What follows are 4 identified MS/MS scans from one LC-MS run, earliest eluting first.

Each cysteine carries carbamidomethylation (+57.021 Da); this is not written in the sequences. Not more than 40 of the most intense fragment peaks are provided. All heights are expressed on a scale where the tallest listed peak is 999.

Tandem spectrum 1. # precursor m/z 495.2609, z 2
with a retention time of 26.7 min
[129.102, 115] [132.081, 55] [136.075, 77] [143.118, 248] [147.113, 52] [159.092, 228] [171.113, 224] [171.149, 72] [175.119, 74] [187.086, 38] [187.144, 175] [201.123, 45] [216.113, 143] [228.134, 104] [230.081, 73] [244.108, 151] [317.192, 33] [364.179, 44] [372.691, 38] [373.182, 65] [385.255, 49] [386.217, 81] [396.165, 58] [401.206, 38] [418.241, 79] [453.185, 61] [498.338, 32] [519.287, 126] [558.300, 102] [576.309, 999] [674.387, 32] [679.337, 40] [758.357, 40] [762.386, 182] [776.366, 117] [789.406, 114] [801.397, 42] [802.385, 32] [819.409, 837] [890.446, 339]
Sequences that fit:
  VAGWGTTAAR [secure, 99%]
PTMs: none; Elemental formula: C43H68N14O13; Matched intensity: 75%; From protein: Kallikrein-10 (KLK10, O43240)
Assignments: y1 at 175.119; y3 at 317.192; y4 at 418.241; y5 at 519.287; y6 at 576.309; y7 at 762.386; y8 at 819.409; y9 at 890.446; b2 at 171.113; b3 at 228.134; y6-H2O at 558.300; y7-H2O++ at 372.691; y7-NH3++ at 373.182; y8-H2O at 801.397; y8-NH3 at 802.385; y8-H2O++ at 401.206; a2 at 143.118; int GW-CO at 216.113; int GW at 244.108; Imm-W at 159.092

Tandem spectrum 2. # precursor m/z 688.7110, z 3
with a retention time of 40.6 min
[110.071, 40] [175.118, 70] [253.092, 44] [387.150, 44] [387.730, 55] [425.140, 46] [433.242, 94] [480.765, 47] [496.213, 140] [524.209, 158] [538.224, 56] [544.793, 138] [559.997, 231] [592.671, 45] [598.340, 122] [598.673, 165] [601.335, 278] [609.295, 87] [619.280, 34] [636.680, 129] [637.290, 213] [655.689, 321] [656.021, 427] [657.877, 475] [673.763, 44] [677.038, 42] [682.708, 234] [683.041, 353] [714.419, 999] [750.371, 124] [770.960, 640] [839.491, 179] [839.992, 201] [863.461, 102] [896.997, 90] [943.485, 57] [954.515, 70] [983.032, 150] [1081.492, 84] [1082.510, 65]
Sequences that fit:
  VGDDHLLLLQGEQLRRTT [secure, 99%]
PTMs: none; Elemental formula: C88H150N28O29; Matched intensity: 89%; From protein: Kallikrein-10 (KLK10, O43240)
Assignments: y6++ at 387.730; y8++ at 480.765; y9++ at 544.793; y10++ at 601.335; y11++ at 657.877; y12++ at 714.419; y13++ at 770.960; y14++ at 839.491; y15++ at 896.997; y15+++ at 598.340; y16++ at 954.515; y16+++ at 636.680; y17++ at 983.032; y17+++ at 655.689; b4 at 387.150; b5 at 524.209; b6 at 637.290; b7 at 750.371; b8 at 863.461; y8-NH3 at 943.485; b6-H2O at 619.280; a5 at 496.213; a6 at 609.295; precursor-H2O+++ at 682.708; precursor-NH3+++ at 683.041; int DH at 253.092; int GDDH at 425.140; Imm-H at 110.071; y15+++ 13C at 598.673; y17+++ 13C at 656.021; y14++ 13C at 839.992

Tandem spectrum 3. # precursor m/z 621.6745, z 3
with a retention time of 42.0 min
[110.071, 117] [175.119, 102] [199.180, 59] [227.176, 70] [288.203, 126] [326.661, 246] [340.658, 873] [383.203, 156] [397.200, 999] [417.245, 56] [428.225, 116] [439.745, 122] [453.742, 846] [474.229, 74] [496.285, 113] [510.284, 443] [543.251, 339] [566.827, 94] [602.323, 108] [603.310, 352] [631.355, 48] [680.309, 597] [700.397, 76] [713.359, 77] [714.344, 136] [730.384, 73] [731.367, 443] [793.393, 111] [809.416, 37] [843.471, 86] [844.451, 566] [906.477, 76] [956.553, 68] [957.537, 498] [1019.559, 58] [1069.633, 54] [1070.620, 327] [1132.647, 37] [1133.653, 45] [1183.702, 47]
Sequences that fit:
  RVGDDHLLLLQGEQ[+0.9840]LR [secure, 98%]
PTMs: deamidation on Q14; Elemental formula: C80H135N25O26; Matched intensity: 86%; From protein: Kallikrein-10 (KLK10, O43240)
Assignments: y1 at 175.119; y2 at 288.203; y3 at 417.245; y5 at 603.310; y6 at 731.367; y7 at 844.451; y8 at 957.537; y9 at 1070.620; y10 at 1183.702; b4 at 428.225; b5 at 543.251; b6 at 680.309; b6++ at 340.658; b7 at 793.393; b7++ at 397.200; b8 at 906.477; b8++ at 453.742; b9 at 1019.559; b9++ at 510.284; b10 at 1132.647; b10++ at 566.827; y6-H2O at 713.359; y6-NH3 at 714.344; int LL-CO at 199.180; int LL at 227.176; Imm-H at 110.071; b10 13C at 1133.653

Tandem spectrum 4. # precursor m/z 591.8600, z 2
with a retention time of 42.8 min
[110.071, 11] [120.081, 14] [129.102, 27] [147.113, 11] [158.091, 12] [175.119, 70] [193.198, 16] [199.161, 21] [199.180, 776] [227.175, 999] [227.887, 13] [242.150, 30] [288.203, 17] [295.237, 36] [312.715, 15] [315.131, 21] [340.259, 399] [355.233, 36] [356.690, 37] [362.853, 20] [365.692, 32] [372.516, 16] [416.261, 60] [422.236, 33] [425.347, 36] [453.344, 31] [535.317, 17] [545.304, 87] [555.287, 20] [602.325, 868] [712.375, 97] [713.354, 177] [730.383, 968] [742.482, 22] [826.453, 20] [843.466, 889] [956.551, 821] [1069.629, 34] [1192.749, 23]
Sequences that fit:
  LLLLQGEQLR [probable, 90%]
PTMs: none; Elemental formula: C53H95N15O15; Matched intensity: 96%; From protein: Kallikrein-10 (KLK10, O43240)
Assignments: y1 at 175.119; y2 at 288.203; y3 at 416.261; y4 at 545.304; y5 at 602.325; y6 at 730.383; y6++ at 365.692; y7 at 843.466; y7++ at 422.236; y8 at 956.551; y9 at 1069.629; y9++ at 535.317; b2 at 227.175; b3 at 340.259; b4 at 453.344; y1-NH3 at 158.091; y6-H2O at 712.375; y6-NH3 at 713.354; y6-H2O++ at 356.690; a2 at 199.180; a4 at 425.347; int LQ at 242.150; int QGE at 315.131; int LLQ at 355.233

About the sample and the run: The sample comes from Homo sapiens. Fragmentation = HCD.